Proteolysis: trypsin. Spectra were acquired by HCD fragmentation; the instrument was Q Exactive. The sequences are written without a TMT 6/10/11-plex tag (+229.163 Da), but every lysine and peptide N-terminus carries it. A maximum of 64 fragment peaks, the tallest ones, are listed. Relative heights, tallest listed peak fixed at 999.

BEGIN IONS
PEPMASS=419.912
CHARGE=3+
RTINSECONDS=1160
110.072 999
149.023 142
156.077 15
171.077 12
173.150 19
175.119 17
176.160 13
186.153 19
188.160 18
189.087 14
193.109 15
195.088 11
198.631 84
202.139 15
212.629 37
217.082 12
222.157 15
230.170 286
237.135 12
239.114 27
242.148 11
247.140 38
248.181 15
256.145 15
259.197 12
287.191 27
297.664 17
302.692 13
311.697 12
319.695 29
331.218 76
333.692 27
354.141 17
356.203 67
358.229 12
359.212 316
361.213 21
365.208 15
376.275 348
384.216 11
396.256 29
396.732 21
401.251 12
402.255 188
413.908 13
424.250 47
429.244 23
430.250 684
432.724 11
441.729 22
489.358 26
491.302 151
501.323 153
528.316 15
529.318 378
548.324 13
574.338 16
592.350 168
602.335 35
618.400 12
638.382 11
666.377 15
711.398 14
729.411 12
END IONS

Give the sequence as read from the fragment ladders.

Precursor m/z 419.912, charge 3+, neutral mass 1256.714 Da.

Reading the y ions from the C-terminus, with water plus a proton (19.018) as the start:
y1 376.275: +357.257 = K(+229.16)
y2 491.302: +115.027 = D
y3 592.350: +101.048 = T
y4 729.411: +137.061 = H
From: last y ion; to: whole peptide (MH+); difference: 528.31 = perhaps L/I + W, after taking off the terminal +229.16 (order unknown)

From a start of one proton (1.007), the b ions read from the N-terminal end:
b1 359.212: +358.205 = E with the terminal +229.16
b2 430.250: +71.038 = A
b3 529.318: +99.068 = V
b4 666.377: +137.059 = H
MH+ minus water minus the last b ion: 573.33 = an unresolved gap

Answer: the peptide is EAVHTDK, with calculated mass 1256.713 Da.

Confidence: high, 99%
Ion assignments:
m/z 110.072: imm(H)
m/z 430.250: b2
m/z 529.318: b3
m/z 376.275: y1
m/z 359.212: b1
m/z 230.170: cleaved tag
m/z 402.255: a2
m/z 592.350: y3
m/z 501.323: a3
m/z 491.302: y2
m/z 331.218: a1
m/z 356.203: y4-H2O++
m/z 333.692: b4++
m/z 239.114: internal HT
m/z 441.729: b6++
m/z 354.141: internal HTD
m/z 574.338: y3-H2O
m/z 365.208: y4++
m/z 666.377: b4
m/z 189.087: internal TD-CO
m/z 711.398: y4-H2O
m/z 413.908: precursor-H2O+++
m/z 237.135: internal VH
m/z 729.411: y4
m/z 217.082: internal TD
m/z 638.382: a4
m/z 432.724: b6-H2O++
m/z 384.216: b5++